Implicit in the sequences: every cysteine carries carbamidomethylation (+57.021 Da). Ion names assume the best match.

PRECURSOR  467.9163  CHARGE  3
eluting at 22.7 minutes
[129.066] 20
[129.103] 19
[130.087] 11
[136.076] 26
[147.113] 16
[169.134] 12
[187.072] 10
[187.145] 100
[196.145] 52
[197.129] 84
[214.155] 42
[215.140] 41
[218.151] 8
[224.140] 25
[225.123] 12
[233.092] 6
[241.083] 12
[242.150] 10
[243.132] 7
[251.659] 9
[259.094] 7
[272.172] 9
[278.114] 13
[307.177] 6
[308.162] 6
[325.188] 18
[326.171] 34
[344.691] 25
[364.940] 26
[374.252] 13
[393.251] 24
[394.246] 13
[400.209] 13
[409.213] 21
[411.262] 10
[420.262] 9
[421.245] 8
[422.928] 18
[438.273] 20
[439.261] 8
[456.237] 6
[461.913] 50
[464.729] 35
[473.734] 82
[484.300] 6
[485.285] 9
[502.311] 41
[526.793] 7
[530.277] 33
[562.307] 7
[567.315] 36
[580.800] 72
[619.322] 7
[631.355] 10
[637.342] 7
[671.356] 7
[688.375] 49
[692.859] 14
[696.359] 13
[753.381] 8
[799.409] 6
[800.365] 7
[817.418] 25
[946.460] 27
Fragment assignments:
- internal IT-CO, 187.145
- internal IT-H2O, 197.129
- y8++, 473.734
- y10++, 580.800
- p-H2O+++, 461.913
- y6+, 688.375
- a2+, 214.155
- y4+, 502.311
- internal IT, 215.140
- b5-H2O+, 567.315
- y8-H2O++, 464.729
- b3-NH3+, 326.171
- y9++, 530.277
- y8+, 946.460
- y6++, 344.691
- y7+, 817.418
- b2-H2O+, 224.140
- y7++, 409.213
- b4-H2O+, 438.273
- y1-H2O+, 129.103
- b3-H2O+, 325.188
- y1+, 147.113
- b6-H2O+, 696.359
- y7-H2O++, 400.209
- y3+, 374.252
- b2-NH3+, 225.123
- internal EE-H2O, 241.083
- y1-NH3+, 130.087
- b2+, 242.150
- y5+, 631.355
- internal EG, 187.072
- y4++, 251.659
- y4-NH3+, 485.285
- y2+, 218.151
- b7-H2O+, 753.381
- b4-NH3+, 439.261
- internal EE, 259.094
- internal IE, 243.132
- y11++, 637.342
- y4-H2O+, 484.300
- y7-H2O+, 799.409
- y5-H2O++, 307.177
Interpretation: QITIEEGEQRAK (confident)
Elemental formula: C58H100N18O22 | Calculated monoisotopic mass: 1400.7260 Da | Precursor error: +0.8 ppm | Explained intensity: 78% | Taxon: Homo sapiens | Measured neutral mass: 1400.727 Da | Order taken from the database: none

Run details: The sample was prepared from Homo sapiens. The sample was digested using trypsin. The method of fragmentation was HCD.